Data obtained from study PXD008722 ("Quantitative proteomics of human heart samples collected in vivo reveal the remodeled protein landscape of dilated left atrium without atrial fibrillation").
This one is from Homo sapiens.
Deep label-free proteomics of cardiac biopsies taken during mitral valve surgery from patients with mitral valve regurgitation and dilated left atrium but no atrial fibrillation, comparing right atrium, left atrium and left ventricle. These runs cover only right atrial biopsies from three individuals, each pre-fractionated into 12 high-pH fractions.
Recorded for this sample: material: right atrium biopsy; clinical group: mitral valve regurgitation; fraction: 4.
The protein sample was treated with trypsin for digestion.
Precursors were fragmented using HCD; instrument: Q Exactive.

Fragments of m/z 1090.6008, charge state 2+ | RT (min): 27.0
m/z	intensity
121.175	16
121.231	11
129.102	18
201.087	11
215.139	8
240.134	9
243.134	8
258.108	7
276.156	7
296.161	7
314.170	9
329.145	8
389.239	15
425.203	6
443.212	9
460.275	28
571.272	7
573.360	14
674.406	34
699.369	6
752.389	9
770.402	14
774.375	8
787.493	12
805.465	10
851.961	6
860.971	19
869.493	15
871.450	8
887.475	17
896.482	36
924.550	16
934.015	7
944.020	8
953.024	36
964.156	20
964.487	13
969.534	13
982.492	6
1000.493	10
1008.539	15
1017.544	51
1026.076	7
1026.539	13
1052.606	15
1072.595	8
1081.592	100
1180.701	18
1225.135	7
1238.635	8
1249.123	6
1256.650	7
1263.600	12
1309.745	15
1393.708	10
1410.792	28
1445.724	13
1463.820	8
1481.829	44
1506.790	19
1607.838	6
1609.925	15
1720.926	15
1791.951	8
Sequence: ELAEQKATEKQHITLALEK
P(correct): 0.99
PTMs: none
Formula: C95H162N26O32
Monoisotopic mass: 2179.1848 Da
Precursor mass error: +1.0 ppm
Bond coverage: 18 of 18
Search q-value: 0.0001
Protein: MICOS complex subunit MIC60 (IMMT, Q16891)
Residues: 418-436
Neutral mass: 2179.187 Da
Ions assigned:
* 1081.592 = p-H2O++
* 1017.544 = b18++
* 1481.829 = y13
* 896.482 = b16++
* 953.024 = b17++
* 674.406 = y6
* 460.275 = y4
* 1410.792 = y12
* 860.971 = b15++
* 1506.790 = b13
* 1180.701 = y10
* 129.102 = y1-H2O
* 887.475 = b16-H2O++
* 924.550 = y8
* 389.239 = y3
* 1052.606 = y9
* 1008.539 = b18-H2O++
* 869.493 = y15++
* 1609.925 = y14
* 1720.926 = b15
* 1309.745 = y11
* 770.402 = b7
* 573.360 = y5
* 969.534 = y17++
* 787.493 = y7
* 201.087 = internal AE
* 805.465 = y14++
* 1000.493 = b9
* 1393.708 = b12
* 443.212 = b4
* 314.170 = b3
* 752.389 = b7-H2O
* 944.020 = b17-H2O++
* 243.134 = b2
* 215.139 = a2
* 871.450 = b8
* 1238.635 = b11-H2O
* 329.145 = internal AEQ
* 1463.820 = y13-H2O
* 1791.951 = b16
* 571.272 = b5
* 934.015 = y16++
* 1026.076 = y18++
* 1256.650 = b11
* 258.108 = internal EQ
* 276.156 = y2
* 296.161 = b3-H2O
* 425.203 = b4-H2O
* 699.369 = b6
* 1607.838 = b14
* 851.961 = b15-H2O++